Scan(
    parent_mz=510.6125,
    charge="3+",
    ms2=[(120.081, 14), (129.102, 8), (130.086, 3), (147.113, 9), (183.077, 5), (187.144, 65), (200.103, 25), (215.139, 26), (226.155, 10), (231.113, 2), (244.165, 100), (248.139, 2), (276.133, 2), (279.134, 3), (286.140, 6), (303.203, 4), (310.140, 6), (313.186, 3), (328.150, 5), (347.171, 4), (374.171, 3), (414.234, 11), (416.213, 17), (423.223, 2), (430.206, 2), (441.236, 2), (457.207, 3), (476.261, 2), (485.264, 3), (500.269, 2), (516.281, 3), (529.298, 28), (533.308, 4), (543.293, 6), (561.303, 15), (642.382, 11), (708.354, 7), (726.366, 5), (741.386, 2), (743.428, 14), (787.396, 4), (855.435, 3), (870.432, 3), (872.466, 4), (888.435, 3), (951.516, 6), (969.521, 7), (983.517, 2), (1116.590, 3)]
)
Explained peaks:
y1 +K: 147.113
y2 +P: 244.165
y4 +GD: 416.213
y5 +L: 529.298
y6 +L: 642.382
y7 +T: 743.428
y8 +E: 872.466
y9 +P: 969.521
y9++: 485.264
y10 +F: 1116.590
b2 +TL: 215.139
b4 +AQ: 414.234
b5 +F: 561.303
b7 +PE: 787.396
b8 +T: 888.435
y1-H2O: 129.102
y1-NH3: 130.086
y2-H2O: 226.155
y6-NH3++: 313.186
y8-NH3: 855.435
y9-H2O: 951.516
y9-H2O++: 476.261
b5-H2O: 543.293
b8-H2O: 870.432
b9-H2O: 983.517
a2: 187.144
a5: 533.308
internal AQ: 200.103
internal QF-CO: 248.139
internal QF: 276.133
internal LGD: 286.140
internal PET-H2O: 310.140
internal PET: 328.150
internal AQF: 347.171
internal FPE: 374.171
internal PETL: 441.236
F immonium: 120.081
Likeliest peptide: TLAQFPETLLGDPK (very high)
Chemical formula: C70H112N16O22
Theoretical neutral mass: 1528.8137 Da
Precursor mass error: +1.3 ppm
Intensity explained: 92%
Cleavages seen: 10 of 13
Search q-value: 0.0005
Stretches of unproven order: T1-L2, A3-Q4, G11-D12

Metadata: The sample was obtained from Mus musculus. The sample: material: brain. Cleaved with trypsin. Note that the instrument was Q Exactive.